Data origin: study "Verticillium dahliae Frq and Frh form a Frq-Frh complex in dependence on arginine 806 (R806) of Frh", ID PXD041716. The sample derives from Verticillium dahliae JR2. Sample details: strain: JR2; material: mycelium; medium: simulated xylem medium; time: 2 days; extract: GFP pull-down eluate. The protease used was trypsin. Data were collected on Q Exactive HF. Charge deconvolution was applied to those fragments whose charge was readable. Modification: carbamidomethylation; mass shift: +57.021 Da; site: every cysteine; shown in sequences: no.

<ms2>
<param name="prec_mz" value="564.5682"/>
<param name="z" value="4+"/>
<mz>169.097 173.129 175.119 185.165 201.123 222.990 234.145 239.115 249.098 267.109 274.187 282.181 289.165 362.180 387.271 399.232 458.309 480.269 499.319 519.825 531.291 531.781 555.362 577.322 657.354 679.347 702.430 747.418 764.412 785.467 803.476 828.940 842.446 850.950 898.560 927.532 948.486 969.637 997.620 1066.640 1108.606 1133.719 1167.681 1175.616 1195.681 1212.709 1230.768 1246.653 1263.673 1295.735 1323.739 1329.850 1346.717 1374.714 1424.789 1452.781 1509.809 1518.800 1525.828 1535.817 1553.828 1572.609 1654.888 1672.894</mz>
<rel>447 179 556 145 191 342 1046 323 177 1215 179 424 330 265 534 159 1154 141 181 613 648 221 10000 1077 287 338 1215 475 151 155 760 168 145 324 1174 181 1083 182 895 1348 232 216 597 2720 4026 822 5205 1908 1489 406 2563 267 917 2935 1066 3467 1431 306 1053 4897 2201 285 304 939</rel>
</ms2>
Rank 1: RIELRPTSIEQETFPAIVR
Confidence: 99%
Matched intensity: 54%
Protein's organism: Verticillium dahliae
Neutral mass: 2254.244 Da
Residues whose order the peaks leave open: R1-E3, L4-I9
Ions assigned: 555.362 [y5]; 1535.817 [b13-H2O]; 1195.681 [b10]; 1452.781 [b12]; 1323.739 [b11]; 1553.828 [b13]; 1066.640 [b9]; 702.430 [y6]; 458.309 [y4]; 1424.789 [a12]; 1525.828 [a13]; 803.476 [y7]; 1167.681 [a10]; 175.119 [y1]; 387.271 [y3]; 169.097 [int(PA)]; 282.181 [int(PAI)]; 850.950 [b14++]; 201.123 [int(SI)]; 274.187 [y2]; 173.129 [int(SI-CO)]; 399.232 [b3]; 785.467 [y7-H2O]; 842.446 [b14-NH3++]